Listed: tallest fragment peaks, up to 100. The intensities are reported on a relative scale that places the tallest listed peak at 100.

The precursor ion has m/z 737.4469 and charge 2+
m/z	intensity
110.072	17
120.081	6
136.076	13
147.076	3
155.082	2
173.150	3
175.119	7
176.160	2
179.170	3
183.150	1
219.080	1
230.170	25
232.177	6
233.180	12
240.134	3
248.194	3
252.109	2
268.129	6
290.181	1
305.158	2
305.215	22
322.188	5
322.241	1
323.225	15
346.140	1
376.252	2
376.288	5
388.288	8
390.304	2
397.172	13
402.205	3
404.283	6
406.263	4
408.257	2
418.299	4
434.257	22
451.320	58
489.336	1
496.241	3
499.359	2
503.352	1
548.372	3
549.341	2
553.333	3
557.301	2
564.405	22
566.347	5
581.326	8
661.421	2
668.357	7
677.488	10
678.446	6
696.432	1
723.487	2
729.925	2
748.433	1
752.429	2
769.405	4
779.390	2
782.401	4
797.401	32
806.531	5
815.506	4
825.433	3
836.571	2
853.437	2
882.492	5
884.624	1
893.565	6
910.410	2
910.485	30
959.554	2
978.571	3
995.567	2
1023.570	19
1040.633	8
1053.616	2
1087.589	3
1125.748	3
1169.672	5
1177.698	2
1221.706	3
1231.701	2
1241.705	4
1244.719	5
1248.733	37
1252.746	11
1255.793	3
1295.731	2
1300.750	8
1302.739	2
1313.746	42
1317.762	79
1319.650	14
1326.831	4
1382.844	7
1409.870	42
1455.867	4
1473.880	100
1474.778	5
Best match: [+304.2071]-EFSEIIK[+304.2071]
Estimated probability: 99%
Elemental formula: C56[13C]14H114N10[15N]4O19
Calculated mass: 1472.8736 Da
Error: +3.8 ppm
Intensity explained: 42%
Bond coverage: 6 of 6
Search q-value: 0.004
Taxon: Python bivittatus
Order not fixed by the main ion series: none
Peak labels:
imm. F	120.081
whole tag	305.215
a1	406.263
b1	434.257
y1	451.320
a2	553.333
y2	564.405
b2	581.326
b3	668.357
y3	677.488
a4	769.405
b4-H2O	779.390
b4	797.401
y4	806.531
a5	882.492
y5	893.565
b5	910.485
a6	995.567
b6	1023.570
y6	1040.633
precursor	1473.880

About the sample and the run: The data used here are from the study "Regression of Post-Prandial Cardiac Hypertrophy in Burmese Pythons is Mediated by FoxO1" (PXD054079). The biological material was derived from Python bivittatus. Sample conditions: material: heart ventricle tissue; mixed: pooled feeding timepoints (TMT multiplex). Protein digestion was performed with trypsin. Acquisition instrument: Q Exactive HF-X. Processing: isotope clusters collapsed and converted to charge 1; other peaks left as measured.